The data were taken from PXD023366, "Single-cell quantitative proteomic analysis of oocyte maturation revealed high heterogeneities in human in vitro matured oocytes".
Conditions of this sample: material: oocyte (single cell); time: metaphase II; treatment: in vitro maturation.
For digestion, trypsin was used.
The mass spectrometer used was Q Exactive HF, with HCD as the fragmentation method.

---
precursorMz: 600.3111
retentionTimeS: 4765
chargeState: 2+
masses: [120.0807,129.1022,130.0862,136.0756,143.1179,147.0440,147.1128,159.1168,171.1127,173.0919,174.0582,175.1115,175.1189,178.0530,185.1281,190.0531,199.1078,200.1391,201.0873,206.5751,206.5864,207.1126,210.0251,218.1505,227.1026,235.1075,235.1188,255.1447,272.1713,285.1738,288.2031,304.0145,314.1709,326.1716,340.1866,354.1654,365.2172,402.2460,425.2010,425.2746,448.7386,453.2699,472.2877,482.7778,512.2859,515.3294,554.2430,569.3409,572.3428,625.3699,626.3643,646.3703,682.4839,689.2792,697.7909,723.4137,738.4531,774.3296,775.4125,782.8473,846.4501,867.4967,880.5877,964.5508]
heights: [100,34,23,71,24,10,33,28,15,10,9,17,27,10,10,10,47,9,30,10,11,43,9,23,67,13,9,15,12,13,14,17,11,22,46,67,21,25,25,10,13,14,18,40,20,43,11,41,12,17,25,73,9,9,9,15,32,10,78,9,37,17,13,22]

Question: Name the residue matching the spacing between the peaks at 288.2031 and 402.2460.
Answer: The gap equals 114.0429 and corresponds to asparagine (N), which has a residue mass of 114.0429.

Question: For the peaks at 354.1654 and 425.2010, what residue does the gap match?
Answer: Delta = 71.0356; match: alanine (A) (residue mass 71.0371).

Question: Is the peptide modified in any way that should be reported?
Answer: Yes. To be listed: cyclisation to pyroglutamate on the N-terminus.

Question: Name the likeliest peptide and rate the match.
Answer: {"(pyro)-QELAEMLNLR": "confident, 99%"}

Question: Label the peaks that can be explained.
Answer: y(6)+ 775.41, y(5)+ 646.37, b(3)+ 354.17, y(4)+ 515.33, y(7)+ 846.45, y(1)+ 175.12, b(4)+ 425.20, y(3)+ 402.25, a(3)+ 326.17, y(2)+ 288.20, b(5)+ 554.24, int(ELA) 314.17

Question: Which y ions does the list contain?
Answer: y1, y2, y3, y4, y5, y6 and y7.

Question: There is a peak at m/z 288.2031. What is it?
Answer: m/z 288.2031 is labelled y(2)+, which refers to the last 2 residues (LR), charge 1+.

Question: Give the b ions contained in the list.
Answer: b3, b4 and b5.

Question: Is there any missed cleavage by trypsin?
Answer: None were missed.